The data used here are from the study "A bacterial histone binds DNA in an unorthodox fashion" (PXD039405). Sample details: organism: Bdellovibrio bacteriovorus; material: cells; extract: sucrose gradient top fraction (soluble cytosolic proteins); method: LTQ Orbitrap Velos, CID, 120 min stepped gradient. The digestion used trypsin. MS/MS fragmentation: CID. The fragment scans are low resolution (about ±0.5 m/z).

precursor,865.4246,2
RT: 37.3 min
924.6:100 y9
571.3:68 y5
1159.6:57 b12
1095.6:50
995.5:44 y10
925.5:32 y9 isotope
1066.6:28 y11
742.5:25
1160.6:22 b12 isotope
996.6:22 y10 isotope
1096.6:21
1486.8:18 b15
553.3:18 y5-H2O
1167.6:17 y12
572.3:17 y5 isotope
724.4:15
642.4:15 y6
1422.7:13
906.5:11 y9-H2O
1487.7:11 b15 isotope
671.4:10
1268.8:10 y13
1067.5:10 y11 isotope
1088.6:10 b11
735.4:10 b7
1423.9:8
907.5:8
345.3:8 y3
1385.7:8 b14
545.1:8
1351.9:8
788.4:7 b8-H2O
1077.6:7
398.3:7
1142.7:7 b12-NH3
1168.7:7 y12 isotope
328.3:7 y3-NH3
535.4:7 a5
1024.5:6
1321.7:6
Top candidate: KGEM[+15.9949]TTAAPNAAPETPK [99%]
PTMs: oxidation on M4
Elemental formula: C72H120N20O27S
Intensity explained: 75%
Organism: Bdellovibrio bacteriovorus
Neutral mass: 1728.835 Da
Stretches of unproven order: K1-M4, P9-A11, P13-E14, P16-K17